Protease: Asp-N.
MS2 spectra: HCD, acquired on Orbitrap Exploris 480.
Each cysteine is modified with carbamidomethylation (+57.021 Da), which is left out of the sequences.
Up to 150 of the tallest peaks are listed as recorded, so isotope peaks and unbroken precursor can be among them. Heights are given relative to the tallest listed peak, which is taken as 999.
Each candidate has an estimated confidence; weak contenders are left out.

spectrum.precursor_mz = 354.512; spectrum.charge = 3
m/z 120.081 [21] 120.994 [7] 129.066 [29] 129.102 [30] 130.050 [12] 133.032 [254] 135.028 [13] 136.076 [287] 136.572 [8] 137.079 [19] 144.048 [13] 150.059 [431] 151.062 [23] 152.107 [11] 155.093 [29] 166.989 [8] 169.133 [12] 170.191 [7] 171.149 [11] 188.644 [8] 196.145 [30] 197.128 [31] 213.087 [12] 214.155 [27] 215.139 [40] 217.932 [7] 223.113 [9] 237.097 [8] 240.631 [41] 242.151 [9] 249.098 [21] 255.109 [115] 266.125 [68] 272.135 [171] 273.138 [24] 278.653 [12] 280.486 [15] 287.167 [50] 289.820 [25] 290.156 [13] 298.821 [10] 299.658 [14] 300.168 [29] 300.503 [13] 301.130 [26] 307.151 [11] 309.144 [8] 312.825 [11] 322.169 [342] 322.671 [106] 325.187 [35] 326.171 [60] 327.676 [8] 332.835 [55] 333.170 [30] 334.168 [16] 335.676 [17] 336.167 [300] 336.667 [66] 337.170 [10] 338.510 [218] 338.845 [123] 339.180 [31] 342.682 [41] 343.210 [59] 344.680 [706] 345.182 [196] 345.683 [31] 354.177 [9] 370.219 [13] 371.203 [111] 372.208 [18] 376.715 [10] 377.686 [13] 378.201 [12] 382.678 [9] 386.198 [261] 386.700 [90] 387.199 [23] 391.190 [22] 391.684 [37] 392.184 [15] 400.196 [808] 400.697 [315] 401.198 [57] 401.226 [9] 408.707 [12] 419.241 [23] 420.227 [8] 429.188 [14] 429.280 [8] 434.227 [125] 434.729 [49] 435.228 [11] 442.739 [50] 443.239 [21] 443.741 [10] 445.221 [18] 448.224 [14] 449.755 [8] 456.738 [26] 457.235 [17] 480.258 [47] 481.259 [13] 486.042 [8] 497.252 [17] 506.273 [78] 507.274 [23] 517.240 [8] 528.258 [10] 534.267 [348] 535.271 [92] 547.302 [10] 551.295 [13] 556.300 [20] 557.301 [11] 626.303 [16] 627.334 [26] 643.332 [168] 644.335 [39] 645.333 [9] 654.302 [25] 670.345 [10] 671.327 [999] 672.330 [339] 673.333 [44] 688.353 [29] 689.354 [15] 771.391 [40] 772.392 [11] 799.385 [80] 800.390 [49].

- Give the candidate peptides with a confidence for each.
  DRVYHQLM
Est. probability: 0.99
Runners-up: nothing close

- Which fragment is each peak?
  - Y immonium, 136.076
- b2++, 136.572
- Y immonium M+1, 137.079
- y1, 150.059
- y1 M+1, 151.062
- internal QL-CO, 214.155
- internal QL, 242.151
- b2-NH3, 255.109
- internal HQ, 266.125
- b2, 272.135
- b2 M+1, 273.138
- internal YH, 301.130
- b5++, 336.167
- b5++ M+1, 336.667
- b5++ M+2, 337.170
- a3, 343.210
- b3, 371.203
- b3 M+1, 372.208
- b6-H2O++, 391.190
- b6-NH3++, 391.684
- b6-NH3++ M+1, 392.184
- b6++, 400.196
- b6++ M+1, 400.697
- b6++ M+2, 401.198
- internal RVY, 419.241
- internal YHQ, 429.188
- b7-NH3++, 448.224
- b7++, 456.738
- a4, 506.273
- a4 M+1, 507.274
- b4-NH3, 517.240
- y4, 528.258
- b4, 534.267
- b4 M+1, 535.271
- internal RVYH, 556.300
- internal RVYH M+1, 557.301
- a5, 643.332
- a5 M+1, 644.335
- a5 M+2, 645.333
- b5-NH3, 654.302
- b5, 671.327
- b5 M+1, 672.330
- b5 M+2, 673.333
- a6, 771.391
- a6 M+1, 772.392
- b6, 799.385
- b6 M+1, 800.390

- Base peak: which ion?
  The ion at m/z 671.327 is b5, corresponding to the first 5 residues (DRVYH), charge 1+.